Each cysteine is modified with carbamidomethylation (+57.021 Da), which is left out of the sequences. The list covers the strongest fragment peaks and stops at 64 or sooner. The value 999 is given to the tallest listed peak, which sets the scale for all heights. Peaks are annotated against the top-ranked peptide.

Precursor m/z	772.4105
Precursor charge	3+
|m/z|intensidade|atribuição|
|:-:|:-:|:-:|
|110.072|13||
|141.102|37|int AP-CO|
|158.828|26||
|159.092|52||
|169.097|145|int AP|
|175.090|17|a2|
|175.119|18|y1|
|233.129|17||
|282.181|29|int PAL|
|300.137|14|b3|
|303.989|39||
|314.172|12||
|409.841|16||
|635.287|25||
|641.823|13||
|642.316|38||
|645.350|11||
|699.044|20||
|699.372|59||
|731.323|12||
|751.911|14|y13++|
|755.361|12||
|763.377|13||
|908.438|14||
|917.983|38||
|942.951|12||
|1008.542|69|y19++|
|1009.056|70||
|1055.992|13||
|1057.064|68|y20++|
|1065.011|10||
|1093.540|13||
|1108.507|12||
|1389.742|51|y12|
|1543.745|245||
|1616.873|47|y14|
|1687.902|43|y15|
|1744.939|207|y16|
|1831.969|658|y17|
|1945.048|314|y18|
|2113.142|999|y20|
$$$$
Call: MAPALSGANLTSPR(+14.02)VPLSAYER
Estimated confidence: low
Alternative assignments: MAPALSGANLTSPRVPLSAYE(+14.02)R - low
Same sequence; the site is what is uncertain.

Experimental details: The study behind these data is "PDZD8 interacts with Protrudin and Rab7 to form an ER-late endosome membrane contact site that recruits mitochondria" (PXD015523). organism=Homo sapiens. Sample details: strain: HCT116; material: cells; treatment: DSP crosslinking; extract: immunoprecipitation, on-bead tryptic digest. Digestion: trypsin. Acquisition instrument: Q Exactive Plus. Peaks come from MaxQuant's processed lists, in which most multiply charged fragments are given as 1+.